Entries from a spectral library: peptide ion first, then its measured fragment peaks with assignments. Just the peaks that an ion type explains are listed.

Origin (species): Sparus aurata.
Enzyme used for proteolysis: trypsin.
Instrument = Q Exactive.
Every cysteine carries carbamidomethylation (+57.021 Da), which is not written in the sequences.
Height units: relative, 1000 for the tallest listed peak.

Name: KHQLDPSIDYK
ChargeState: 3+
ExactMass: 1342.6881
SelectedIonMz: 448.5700
peaks:
  101.0710: 282  # imm. Q
  110.0712: 1000  # imm. H
  129.1018: 779  # y1-H2O+
  130.0858: 307  # y1-NH3+
  136.0752: 851  # imm. Y
  147.1122: 540  # y1+
  249.1335: 82  # b2-NH3+
  266.1600: 81  # b2+
  310.1746: 413  # y2+
  311.6674: 141  # b5++
  316.1485: 63  # int(SID)
  361.6867: 75  # y6++
  377.1918: 76  # b3-NH3+
  394.2182: 89  # b3+
  413.2011: 217  # int(LDPS)
  425.2009: 98  # y3+
  494.2340: 91  # int(HQLD)
  622.3273: 88  # b5+
  625.3157: 140  # y5+
  722.3679: 192  # y6+
ID confidence: 99%